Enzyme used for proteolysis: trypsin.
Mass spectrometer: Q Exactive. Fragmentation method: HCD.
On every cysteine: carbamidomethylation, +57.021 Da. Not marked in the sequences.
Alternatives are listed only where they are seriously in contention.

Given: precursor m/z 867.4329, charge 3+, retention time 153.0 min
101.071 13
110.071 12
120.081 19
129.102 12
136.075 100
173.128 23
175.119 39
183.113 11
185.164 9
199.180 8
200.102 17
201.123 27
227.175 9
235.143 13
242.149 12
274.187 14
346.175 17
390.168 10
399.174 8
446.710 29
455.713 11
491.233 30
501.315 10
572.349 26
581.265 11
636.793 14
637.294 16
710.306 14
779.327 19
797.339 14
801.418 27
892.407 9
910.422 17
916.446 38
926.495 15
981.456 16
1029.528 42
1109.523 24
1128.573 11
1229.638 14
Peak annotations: 175.119 = y1 | 274.187 = y2 | 501.315 = y4 | 572.349 = y5 | 801.418 = y7 | 916.446 = y8 | 1029.528 = y9 | 1229.638 = y11 | 581.265 = b5 | 710.306 = b6 | 797.339 = b7 | 399.174 = b7++ | 910.422 = b8 | 455.713 = b8++ | 981.456 = b9 | 491.233 = b9++ | 1109.523 = b10 | 636.793 = b11++ | 779.327 = b7-H2O | 390.168 = b7-H2O++ | 892.407 = b8-H2O | 446.710 = b8-H2O++ | 173.128 = int SL-CO | 183.113 = int SL-H2O | 200.102 = int AQ | 201.123 = int SL | 101.071 = immonium Q | 110.071 = immonium H | 136.075 = immonium Y | 637.294 = b11++ 13C
Suggested sequence: HTDNIESLAQYVTVLDNDANLVR
Assignment confidence: confident
Explained intensity: 84%
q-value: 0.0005
Order taken from the database: H1-I5, T13-V14, N17-D18, N20-L21